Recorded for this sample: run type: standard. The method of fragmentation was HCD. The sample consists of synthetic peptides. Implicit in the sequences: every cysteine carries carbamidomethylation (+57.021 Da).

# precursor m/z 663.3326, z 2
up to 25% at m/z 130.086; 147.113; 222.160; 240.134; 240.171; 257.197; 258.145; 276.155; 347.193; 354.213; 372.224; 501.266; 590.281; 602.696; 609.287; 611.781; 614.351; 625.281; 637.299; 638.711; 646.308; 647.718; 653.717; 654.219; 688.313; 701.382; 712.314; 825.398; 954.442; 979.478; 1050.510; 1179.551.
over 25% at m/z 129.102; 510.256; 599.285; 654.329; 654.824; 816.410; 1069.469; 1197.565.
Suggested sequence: KKDELSDYAEK (very strong, 99%)
Mods: none | Chemical formula: C57H92N14O22 | Calculated monoisotopic mass: 1324.6511 Da | Share of listed intensity explained: 93% | Cleavages seen: 10 of 10
Assigned peaks:
- y1-H2O, 129.102
- y1-NH3, 130.086
- y1, 147.113
- b2-NH3, 240.171
- b2, 257.197
- y2-H2O, 258.145
- y2, 276.155
- y3, 347.193
- b3-H2O, 354.213
- b3, 372.224
- b4, 501.266
- y4, 510.256
- b10++, 590.281
- y10++, 599.285
- b5, 614.351
- y5, 625.281
- parent-H2O++, 654.329
- parent-NH3++, 654.824
- b6, 701.382
- y6, 712.314
- b7, 816.410
- y7, 825.398
- y8, 954.442
- b8, 979.478
- b9, 1050.510
- y9, 1069.469
- b10, 1179.551
- y10, 1197.565